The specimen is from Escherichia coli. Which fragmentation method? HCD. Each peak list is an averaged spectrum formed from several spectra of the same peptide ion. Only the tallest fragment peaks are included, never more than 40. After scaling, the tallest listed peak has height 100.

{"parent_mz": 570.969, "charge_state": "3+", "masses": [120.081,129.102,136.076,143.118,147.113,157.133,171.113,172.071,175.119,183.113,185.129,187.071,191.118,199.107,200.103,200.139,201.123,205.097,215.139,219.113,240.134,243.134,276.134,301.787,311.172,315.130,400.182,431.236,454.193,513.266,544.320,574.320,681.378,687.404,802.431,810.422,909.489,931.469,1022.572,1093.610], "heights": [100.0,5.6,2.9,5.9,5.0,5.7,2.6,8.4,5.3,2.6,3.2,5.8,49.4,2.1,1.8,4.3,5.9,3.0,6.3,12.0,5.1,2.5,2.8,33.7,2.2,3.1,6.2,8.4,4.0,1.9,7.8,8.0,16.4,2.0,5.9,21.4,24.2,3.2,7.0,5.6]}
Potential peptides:
- AFGNIDAIVEHIQQR | 99%
Formula: C75H119N23O23 | Theoretical neutral mass: 1709.8849 Da | Intensity explained: 72% | Bonds covered: 10 of 14 | Protein: Probable ketoamine kinase YniA (yniA, P77739) | Location: 165-179 | Stretches of unproven order: A1-F2, N4-D6
Fragment annotation:
  120.081 immonium F
  191.118 a2
  909.489 y7
  810.422 y6
  681.378 y5
  219.113 b2
  172.071 internal-GN
  431.236 y3
  544.320 y4
  1022.572 y8
  400.182 internal-GNID
  187.071 internal-DA
  157.133 internal-AI-28
  1093.610 y9
  175.119 y1
  185.129 internal-AI
  205.097 internal-FG
  276.134 b3